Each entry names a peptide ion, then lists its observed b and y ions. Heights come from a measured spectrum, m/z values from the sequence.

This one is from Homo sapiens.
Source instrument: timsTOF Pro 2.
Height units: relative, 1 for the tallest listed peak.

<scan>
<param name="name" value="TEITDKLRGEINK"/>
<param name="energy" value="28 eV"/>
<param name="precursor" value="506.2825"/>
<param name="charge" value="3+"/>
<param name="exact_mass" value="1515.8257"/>
<moz>231.098 261.156 344.182 374.240 445.229 479.296 536.809 560.304 572.304 587.333 643.875 685.867 708.396 716.405 801.435 829.489 957.584 1072.611 1173.659</moz>
<y>0.23 0.15 0.17 0.16 0.18 0.25 0.40 0.17 0.24 0.95 1.00 0.38 0.24 0.21 0.19 0.19 0.15 0.08 0.13</y>
<label>"b2" "y2" "b3" "y3" "b4" "y8 2+" "y9 2+" "y5" "b10 2+" "y10 2+" "y11 2+" "b12 2+" "y12 2+" "y6" "b7" "y7" "y8" "y9" "y10"</label>
</scan>

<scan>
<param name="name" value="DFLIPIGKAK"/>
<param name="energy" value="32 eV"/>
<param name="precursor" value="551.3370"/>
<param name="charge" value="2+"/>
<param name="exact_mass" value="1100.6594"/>
<moz>218.150 263.103 346.245 376.187 403.266 489.271 516.350 586.324 613.403 726.487 839.571 955.561</moz>
<y>0.07 0.40 0.06 0.40 0.14 0.06 0.06 0.10 1.00 0.23 0.12 0.06</y>
<label>"y2" "b2" "y3" "b3" "y4" "b4" "y5" "b5" "y6" "y7" "y8" "b9"</label>
</scan>

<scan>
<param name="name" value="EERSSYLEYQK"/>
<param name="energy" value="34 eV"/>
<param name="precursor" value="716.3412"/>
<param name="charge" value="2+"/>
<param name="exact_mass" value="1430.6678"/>
<moz>275.171 438.235 567.277 752.321 865.405 930.457 994.448 1017.489 1157.511 1173.590 1285.570</moz>
<y>0.10 0.51 0.29 0.84 1.00 0.64 0.52 0.68 0.91 0.51 0.10</y>
<label>"y2" "y3" "y4" "b6" "b7" "y7" "b8" "y8" "b9" "y9" "b10"</label>
</scan>

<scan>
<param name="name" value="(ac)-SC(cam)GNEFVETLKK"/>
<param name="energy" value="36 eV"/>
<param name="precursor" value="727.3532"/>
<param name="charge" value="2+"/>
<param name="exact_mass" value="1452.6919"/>
<moz>275.208 347.102 388.292 461.145 489.340 590.188 618.382 717.451 737.256 836.324 864.519 993.562 1107.604 1164.626</moz>
<y>0.73 0.50 0.48 0.60 0.41 0.61 0.51 0.43 1.00 0.54 0.37 0.33 0.45 0.25</y>
<label>"y2" "b3" "y3" "b4" "y4" "b5" "y5" "y6" "b6" "b7" "y7" "y8" "y9" "y10"</label>
</scan>